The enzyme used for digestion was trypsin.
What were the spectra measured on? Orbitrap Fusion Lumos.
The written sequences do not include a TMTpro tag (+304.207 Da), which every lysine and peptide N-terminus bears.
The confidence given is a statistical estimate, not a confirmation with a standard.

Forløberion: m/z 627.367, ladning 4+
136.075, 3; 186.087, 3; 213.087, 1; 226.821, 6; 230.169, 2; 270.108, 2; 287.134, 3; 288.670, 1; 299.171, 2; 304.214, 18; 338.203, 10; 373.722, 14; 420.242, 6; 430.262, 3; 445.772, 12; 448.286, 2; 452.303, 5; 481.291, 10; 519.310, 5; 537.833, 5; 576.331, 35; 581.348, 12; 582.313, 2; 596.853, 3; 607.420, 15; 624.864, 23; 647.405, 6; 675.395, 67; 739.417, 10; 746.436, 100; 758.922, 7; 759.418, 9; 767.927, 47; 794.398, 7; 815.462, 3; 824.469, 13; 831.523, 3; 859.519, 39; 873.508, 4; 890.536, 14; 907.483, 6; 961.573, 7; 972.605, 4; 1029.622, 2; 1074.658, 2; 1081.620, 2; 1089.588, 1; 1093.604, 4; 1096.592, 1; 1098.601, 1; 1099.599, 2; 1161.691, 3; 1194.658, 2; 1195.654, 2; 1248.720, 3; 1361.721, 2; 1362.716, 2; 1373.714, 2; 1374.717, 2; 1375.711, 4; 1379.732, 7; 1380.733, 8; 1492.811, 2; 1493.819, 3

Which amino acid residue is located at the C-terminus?
Arginine, symbol R.

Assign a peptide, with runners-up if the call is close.
DVGVAIIGQTSSLAPADKR (prob. 99%)

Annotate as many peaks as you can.
746.436 b5
675.395 b4
767.927 y12++
859.519 b6
576.331 b3
624.864 y9++
304.214 y2++
607.420 y2
890.536 y5
824.469 y13++
445.772 y5++
581.348 y8++
481.291 y6++
739.417 y11++
759.418 y12-NH3++
961.573 y6
758.922 y12-H2O++
420.242 b1
647.405 a4
537.833 y7++
519.310 b2
972.605 b7
873.508 y5-NH3
1248.720 y9
1161.691 y8
186.087 GQ internal
815.462 y13-H2O++
831.523 a6
287.134 GQT internal
299.171 IGQ internal
1029.622 b8
1074.658 y7

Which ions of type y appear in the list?
y2, y5, y6, y7, y8, y9, y11, y12 and y13.